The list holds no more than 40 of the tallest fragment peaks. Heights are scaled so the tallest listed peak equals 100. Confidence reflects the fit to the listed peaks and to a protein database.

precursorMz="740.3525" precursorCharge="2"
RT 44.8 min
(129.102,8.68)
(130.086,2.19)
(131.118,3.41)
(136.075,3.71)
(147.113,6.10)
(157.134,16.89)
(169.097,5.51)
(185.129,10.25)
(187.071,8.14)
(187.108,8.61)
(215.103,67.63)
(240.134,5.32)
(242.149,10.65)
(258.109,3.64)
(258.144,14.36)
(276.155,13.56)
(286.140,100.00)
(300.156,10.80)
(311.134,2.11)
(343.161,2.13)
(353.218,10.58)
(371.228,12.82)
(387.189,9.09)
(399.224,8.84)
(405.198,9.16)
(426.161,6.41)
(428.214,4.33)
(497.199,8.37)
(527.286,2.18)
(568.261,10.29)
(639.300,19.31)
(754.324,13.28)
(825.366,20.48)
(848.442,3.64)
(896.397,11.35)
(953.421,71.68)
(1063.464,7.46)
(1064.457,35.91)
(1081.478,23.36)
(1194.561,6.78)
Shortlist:
1) VDALQGAADAYEEK	firm, 99%
PTMs: none | Formula: C63H98N16O25 | Calculated mass: 1478.6889 Da | Mass error: +1.0 ppm | Bonds covered: 12 of 13 | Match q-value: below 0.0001 | Observed mass: 1478.690 Da | Residues the ladder does not order: V1-D2
Peak assignments: y_1-H2O = 129.102; y_1-NH3 = 130.086; imm Y = 136.075; y_1 = 147.113; internal-AL-CO = 157.134; internal-AL = 185.129; internal-DA = 187.071; a_2 = 187.108; b_2 = 215.103; internal-LQ = 242.149; internal-AAD = 258.109; a_3 = 258.144; y_2 = 276.155; b_3 = 286.140; internal-DAL = 300.156; a_4 = 371.228; y_3-H2O = 387.189; b_4 = 399.224; y_3 = 405.198; internal-DALQ = 428.214; b_5 = 527.286; y_4 = 568.261; y_5 = 639.300; y_6 = 754.324; y_7 = 825.366; y_8 = 896.397; y_9 = 953.421; y_10-H2O = 1063.464; y_10-NH3 = 1064.457; y_10 = 1081.478; y_11 = 1194.561

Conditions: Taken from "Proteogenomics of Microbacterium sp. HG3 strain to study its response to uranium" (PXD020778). Sample organism: Microbacterium sp. Sample conditions: strain: HG3. Peptides were produced with trypsin as the protease. The experiment used Q Exactive HF as its mass spectrometer.